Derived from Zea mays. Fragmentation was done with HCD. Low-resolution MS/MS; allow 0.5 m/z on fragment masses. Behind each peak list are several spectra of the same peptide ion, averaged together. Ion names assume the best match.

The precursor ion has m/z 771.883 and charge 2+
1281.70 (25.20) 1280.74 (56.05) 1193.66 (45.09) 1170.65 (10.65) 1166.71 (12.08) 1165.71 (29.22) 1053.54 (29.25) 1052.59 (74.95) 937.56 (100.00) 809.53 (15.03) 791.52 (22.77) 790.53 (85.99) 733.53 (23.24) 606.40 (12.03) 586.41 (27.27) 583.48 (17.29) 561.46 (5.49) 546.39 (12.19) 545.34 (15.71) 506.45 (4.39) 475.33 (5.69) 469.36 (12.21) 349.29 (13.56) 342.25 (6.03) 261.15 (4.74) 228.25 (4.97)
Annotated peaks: 586.41 y(5), 733.53 y(6), 790.53 y(7), 937.56 y(8), 469.36 y(8)(2+), 1052.59 y(9), 1165.71 y(10), 583.48 y(10)(2+), 1280.74 y(11), 606.40 b(5), 1170.65 b(10), 791.52 y(7) isotope, 1053.54 y(9) isotope, 1166.71 y(10) isotope, 1281.70 y(11) isotope
Best candidate: VYDLDFGFGRPEK (near certain)
Calculated mass: 1541.7514 Da | Bonds covered: 8 of 12